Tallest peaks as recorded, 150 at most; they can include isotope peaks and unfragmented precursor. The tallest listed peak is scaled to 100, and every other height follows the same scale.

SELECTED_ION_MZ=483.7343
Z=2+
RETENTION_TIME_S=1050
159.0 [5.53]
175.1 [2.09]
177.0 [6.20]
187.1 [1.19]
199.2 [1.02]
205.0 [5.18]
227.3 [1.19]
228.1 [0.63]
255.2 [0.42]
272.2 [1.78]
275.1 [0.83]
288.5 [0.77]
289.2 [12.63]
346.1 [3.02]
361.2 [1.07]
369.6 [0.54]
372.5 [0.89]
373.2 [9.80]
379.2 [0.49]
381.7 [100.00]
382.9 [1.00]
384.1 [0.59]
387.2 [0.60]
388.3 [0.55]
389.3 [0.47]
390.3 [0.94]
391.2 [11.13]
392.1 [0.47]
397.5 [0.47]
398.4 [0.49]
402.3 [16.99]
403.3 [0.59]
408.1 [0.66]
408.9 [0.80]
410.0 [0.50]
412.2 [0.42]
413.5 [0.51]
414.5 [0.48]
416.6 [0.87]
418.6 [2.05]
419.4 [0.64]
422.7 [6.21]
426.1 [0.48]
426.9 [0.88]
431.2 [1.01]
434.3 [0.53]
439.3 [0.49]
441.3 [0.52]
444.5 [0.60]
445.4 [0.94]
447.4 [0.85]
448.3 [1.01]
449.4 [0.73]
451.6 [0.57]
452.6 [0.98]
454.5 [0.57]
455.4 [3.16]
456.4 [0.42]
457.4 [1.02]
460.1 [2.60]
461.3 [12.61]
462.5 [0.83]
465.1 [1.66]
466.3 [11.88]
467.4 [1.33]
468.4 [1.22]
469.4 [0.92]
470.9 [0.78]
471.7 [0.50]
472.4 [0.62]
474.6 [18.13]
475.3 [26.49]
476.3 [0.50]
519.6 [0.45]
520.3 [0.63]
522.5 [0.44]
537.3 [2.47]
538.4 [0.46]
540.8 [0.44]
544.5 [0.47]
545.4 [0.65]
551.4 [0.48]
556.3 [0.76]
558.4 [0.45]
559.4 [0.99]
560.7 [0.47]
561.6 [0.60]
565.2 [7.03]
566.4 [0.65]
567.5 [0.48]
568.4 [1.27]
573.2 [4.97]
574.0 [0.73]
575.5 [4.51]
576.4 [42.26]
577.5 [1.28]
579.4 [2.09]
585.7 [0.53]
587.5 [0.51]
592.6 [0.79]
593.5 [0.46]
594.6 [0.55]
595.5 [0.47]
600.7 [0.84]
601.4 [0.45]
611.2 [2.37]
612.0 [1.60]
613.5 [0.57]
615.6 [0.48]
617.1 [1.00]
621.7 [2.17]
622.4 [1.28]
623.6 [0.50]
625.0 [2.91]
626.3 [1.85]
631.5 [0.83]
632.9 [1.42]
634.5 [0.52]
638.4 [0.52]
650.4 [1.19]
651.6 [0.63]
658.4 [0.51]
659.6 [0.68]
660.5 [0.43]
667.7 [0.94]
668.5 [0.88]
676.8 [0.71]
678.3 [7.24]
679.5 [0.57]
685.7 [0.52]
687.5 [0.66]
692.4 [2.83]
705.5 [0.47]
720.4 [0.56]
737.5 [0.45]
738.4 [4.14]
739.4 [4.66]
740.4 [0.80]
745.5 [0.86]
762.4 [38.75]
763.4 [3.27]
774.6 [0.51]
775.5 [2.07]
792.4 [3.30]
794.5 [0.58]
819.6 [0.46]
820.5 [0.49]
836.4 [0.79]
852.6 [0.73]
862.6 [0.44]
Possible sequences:
#1 GFWC[Propionamide]LNR (good)
Modified residues: propionamide on C4 | Calculated monoisotopic mass: 965.4542 Da | Matched intensity: 63% | Cleavages seen: 6 of 6 | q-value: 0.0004 | Stretches of unproven order: none
Fragment annotation: y1 (175.1), y2 (289.2), y3 (402.3), y4 (576.4), y5 (762.4), y5++ (381.7), y6++ (455.4), b2 (205.0), b3 (391.2), b4 (565.2), b5 (678.3), b6 (792.4), b3-H2O (373.2), b6-NH3 (775.5), a2 (177.0), a4 (537.3), parent-H2O++ (474.6), Imm-W (159.0), b3 13C (392.1), y3 13C (403.3), y4 13C (577.5), b5 13C (679.5), y5 13C (763.4)

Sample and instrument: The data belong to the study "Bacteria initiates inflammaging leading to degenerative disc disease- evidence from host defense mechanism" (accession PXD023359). The specimen is from Homo sapiens. The digest was prepared with trypsin. Instrument: LTQ Orbitrap Velos (fragmentation by CID). Low-resolution MS/MS; allow 0.5 m/z on fragment masses.